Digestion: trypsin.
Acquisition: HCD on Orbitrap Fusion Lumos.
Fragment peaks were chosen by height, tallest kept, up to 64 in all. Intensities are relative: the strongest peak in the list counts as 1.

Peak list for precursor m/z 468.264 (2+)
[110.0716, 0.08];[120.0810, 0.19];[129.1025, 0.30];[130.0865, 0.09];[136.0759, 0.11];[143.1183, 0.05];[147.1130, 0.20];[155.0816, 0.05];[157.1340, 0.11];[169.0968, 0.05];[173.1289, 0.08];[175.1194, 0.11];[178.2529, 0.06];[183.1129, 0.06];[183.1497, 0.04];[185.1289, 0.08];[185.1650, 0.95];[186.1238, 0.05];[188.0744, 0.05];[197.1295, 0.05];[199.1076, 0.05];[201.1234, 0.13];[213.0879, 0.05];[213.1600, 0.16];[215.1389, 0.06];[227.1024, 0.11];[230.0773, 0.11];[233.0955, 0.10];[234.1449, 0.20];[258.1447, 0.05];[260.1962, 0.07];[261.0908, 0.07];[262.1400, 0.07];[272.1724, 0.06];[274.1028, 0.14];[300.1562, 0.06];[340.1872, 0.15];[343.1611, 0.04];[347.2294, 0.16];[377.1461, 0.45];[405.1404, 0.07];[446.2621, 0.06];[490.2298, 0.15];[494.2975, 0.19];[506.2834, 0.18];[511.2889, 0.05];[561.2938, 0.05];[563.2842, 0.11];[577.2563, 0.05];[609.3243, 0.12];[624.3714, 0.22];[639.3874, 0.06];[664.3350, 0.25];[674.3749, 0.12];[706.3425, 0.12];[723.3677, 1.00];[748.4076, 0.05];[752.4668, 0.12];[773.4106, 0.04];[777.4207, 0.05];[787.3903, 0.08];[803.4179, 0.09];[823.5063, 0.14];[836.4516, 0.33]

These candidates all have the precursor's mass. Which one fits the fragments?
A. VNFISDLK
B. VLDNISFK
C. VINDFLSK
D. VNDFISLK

It is C, VINDFLSK. How many b and y ions match? 4 for A, 5 for B, 8 for C and 4 for D.

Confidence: confident, 99%
Ions assigned: 120.0810 -> F immonium; 129.1025 -> y1-H2O; 130.0865 -> y1-NH3; 147.1130 -> y1; 173.1289 -> internal LS-CO; 183.1129 -> internal LS-H2O; 185.1650 -> a2; 201.1234 -> internal LS; 213.1600 -> b2; 230.0773 -> internal ND; 234.1449 -> y2; 343.1611 -> internal IND; 347.2294 -> y3; 377.1461 -> internal NDF; 490.2298 -> internal INDF; 494.2975 -> y4; 609.3243 -> y5; 706.3425 -> y6-NH3; 723.3677 -> y6; 836.4516 -> y7